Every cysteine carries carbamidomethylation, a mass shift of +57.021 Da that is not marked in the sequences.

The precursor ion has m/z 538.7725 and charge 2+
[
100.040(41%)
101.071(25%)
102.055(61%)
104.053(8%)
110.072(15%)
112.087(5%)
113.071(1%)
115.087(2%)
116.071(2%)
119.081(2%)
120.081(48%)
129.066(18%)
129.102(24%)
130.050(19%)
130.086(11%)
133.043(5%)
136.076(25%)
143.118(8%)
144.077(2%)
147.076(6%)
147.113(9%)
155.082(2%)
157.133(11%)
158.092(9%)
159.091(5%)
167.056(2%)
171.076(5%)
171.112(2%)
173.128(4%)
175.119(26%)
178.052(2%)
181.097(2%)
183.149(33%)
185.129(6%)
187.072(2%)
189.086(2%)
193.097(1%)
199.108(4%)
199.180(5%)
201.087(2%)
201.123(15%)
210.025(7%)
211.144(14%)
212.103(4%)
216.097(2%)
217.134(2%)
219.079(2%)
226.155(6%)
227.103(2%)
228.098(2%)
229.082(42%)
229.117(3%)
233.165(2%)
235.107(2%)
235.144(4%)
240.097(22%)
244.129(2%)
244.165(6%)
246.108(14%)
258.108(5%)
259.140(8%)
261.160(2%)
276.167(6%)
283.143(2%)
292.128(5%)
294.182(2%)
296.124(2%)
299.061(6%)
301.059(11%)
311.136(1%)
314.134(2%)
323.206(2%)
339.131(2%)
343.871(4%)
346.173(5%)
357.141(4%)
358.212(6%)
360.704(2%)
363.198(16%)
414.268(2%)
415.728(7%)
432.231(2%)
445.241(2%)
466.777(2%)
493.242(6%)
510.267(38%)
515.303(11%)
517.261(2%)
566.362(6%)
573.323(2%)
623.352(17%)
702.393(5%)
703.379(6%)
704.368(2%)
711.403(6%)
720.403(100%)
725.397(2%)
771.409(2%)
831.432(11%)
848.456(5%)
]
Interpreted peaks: y1 +R at 175.12, y2 +T at 276.17, y3 +S at 363.20, y4 +F at 510.27, y5 +I at 623.35, y6 +P at 720.40, y6++ at 360.70, y7 +Q at 848.46, b1 +[Acetyl]-G at 100.04, b2 +E at 229.08, b3 +Q at 357.14, y1-NH3 at 158.09, y2-NH3 at 259.14, y3-NH3 at 346.17, y4-NH3 at 493.24, y6-H2O at 702.39, y6-NH3 at 703.38, y7-NH3 at 831.43, y7-H2O++ at 415.73, b3-H2O at 339.13, a2 at 201.09, internal ST-H2O at 171.08, internal PI-CO at 183.15, internal ST at 189.09, internal PI at 211.14, internal IF-CO at 233.17, internal FS at 235.11, internal EQ-H2O at 240.10, internal EQ at 258.11, internal IF at 261.16, internal PIF at 358.21, immonium Q at 101.07, immonium E at 102.06, immonium R-NH3 at 112.09, immonium F at 120.08
Possible peptides:
#1 [Acetyl]-GEQPIFSTR | 99%
Mods: acetylation on the N-terminus
Formula: C47H73N13O16
Calculated mass: 1075.5298 Da
Error: +0.6 ppm
Matched intensity: 63%
Bond coverage: 8 of 8
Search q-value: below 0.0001
Taxon: Mus musculus
Neutral mass: 1075.530 Da
Order taken from the database: none

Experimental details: In terms of species, the sample is from Mus musculus. The proteins were cleaved with trypsin. The spectra were recorded on Q Exactive.